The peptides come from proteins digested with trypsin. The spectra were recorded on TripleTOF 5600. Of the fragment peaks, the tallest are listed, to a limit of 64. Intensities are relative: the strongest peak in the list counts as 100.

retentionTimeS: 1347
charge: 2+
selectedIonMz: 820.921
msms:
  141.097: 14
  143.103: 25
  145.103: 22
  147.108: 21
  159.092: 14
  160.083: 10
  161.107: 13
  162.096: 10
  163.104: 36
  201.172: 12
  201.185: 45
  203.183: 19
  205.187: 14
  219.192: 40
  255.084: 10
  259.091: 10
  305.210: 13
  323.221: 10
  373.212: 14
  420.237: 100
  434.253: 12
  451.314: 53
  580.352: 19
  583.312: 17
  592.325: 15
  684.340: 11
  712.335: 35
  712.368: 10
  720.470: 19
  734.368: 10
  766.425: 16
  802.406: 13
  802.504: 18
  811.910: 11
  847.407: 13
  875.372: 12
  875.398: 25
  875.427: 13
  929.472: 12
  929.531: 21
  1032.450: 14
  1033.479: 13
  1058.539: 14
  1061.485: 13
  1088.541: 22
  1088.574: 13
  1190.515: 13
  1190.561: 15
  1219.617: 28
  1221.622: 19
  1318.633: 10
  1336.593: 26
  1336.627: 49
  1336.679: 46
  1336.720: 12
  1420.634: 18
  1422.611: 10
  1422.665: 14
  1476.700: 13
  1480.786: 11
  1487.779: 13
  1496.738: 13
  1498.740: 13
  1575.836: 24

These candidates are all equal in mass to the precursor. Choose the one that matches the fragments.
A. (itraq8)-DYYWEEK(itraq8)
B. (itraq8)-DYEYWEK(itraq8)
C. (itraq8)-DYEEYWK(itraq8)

Choice B ((itraq8)-DYEYWEK(itraq8)). Totals of matched b and y ions: 8 for A, 11 for B and 7 for C.

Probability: 0.99
Peak labels:
159.092: imm W
305.210: intact tag
420.237: b1+
451.314: y1+
580.352: y2+
583.312: b2+
684.340: a3+
712.335: b3+
766.425: y3+
811.910: precursor-H2O++
847.407: a4+
875.398: b4+
1033.479: a5+
1058.539: y5+
1061.485: b5+
1190.515: b6+
1221.622: y6+